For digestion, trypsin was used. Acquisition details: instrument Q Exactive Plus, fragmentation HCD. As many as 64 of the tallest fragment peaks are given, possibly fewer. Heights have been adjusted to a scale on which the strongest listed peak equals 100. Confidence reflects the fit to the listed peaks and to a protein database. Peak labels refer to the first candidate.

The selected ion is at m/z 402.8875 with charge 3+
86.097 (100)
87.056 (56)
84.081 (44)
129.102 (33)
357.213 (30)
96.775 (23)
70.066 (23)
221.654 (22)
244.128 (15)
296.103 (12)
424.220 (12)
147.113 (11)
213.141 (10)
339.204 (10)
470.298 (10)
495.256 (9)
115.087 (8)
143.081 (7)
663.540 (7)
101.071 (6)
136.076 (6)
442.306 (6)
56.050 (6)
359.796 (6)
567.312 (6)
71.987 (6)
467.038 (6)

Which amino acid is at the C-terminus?
Lysine, symbol K.

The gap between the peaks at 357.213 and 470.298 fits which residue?
Between the peaks lies a gap of 113.085, matching leucine or isoleucine (L/I), for which the residue mass is 113.084.

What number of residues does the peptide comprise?
Its length is 11 residues.

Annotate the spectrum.
  147.11 y1+
  424.22 y3+
  495.26 y4+
  244.13 b2+
  357.21 b3+
  470.30 b4+
  129.10 y1-H2O+
  339.20 b3-H2O+
  567.31 b5-NH3+
  84.08 imm(K-NH3)
  86.10 imm(L/I)
  87.06 imm(N)
  136.08 imm(Y)

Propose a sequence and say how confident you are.
- KDLINAGANYK: very high

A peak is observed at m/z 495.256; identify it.
The peak at m/z 495.256 is assigned to y4+, which represents the last 4 residues (ANYK), charge 1+.

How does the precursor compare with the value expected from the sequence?
The error is +0.2 ppm relative to the theoretical m/z of 402.8874.

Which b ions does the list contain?
b2, b3 and b4.

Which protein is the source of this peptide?
Putative cysteine protease YraA (yraA, O06006, Bacillus subtilis), residues 128 to 138.